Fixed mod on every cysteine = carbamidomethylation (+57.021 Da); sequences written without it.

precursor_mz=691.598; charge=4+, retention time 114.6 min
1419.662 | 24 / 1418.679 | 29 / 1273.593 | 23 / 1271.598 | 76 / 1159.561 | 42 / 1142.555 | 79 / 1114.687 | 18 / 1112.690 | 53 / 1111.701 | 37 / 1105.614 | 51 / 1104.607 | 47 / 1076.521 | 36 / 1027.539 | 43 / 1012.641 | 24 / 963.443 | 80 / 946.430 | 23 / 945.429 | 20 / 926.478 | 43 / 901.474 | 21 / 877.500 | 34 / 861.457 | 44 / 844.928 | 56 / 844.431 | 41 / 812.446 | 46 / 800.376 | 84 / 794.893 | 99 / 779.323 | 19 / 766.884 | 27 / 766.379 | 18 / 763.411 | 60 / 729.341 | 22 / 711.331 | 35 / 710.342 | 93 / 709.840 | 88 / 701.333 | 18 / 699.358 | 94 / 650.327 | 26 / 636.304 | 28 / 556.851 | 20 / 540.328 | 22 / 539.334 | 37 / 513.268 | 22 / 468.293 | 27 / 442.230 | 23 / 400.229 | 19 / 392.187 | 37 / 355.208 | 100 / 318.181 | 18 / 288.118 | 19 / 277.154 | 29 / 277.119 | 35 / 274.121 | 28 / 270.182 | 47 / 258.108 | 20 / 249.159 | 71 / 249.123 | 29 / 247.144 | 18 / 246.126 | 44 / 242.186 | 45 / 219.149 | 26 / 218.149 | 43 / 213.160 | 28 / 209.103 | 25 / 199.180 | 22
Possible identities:
1. ALQEASEAYLVGLFEDTNLCAIHAK [99%]
Modified residues: only the fixed ones; Chemical formula: C122H191N31O40S; Monoisotopic mass: 2762.3585 Da; Bond coverage: 19 of 24; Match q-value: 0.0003; Cleavage: one end was not made by the enzyme
Peak identities: 209.10 = int. HA, 213.16 = int. LV, 218.15 = y2, 246.13 = int. LC-CO, 249.12 = int. FE-CO, 249.16 = int. YL-CO, 258.11 = int. QE, 270.18 = int. LVG, 274.12 = int. LC, 277.12 = int. FE, 277.15 = int. YL, 288.12 = int. EAS, 318.18 = int. GLF, 355.21 = y3, 442.23 = b4, 468.29 = y4, 513.27 = b5, 539.33 = y5, 636.30 = y11(2+), 699.36 = y6, 701.33 = y12-NH3(2+), 709.84 = y12(2+), 710.34 = y12(2+) 13C, 711.33 = b7-H2O, 729.34 = b7, 766.38 = y13(2+), 766.88 = y13(2+) 13C, 794.89 = y14(2+), 800.38 = b8, 812.45 = y7, 844.43 = y15(2+), 844.93 = y15(2+) 13C, 926.48 = y8, 945.43 = b9-H2O, 946.43 = b9-NH3, 963.44 = b9, 1027.54 = y9, 1076.52 = b10, 1142.56 = y10, 1271.60 = y11, 1273.59 = b23(2+), 1418.68 = y12

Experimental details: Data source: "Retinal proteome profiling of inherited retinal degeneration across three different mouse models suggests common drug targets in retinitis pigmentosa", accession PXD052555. Sampled organism(s): Mus musculus. Experimental condition: material: retina; genotype: wild type; health: healthy; time: postnatal day 38; setting: dark rearing to postnatal day 28, then cyclic light rearing for 9 days; sex: female. Digestion of the proteins employed trypsin. Tandem mass spectra were obtained on Q Exactive by means of HCD fragmentation.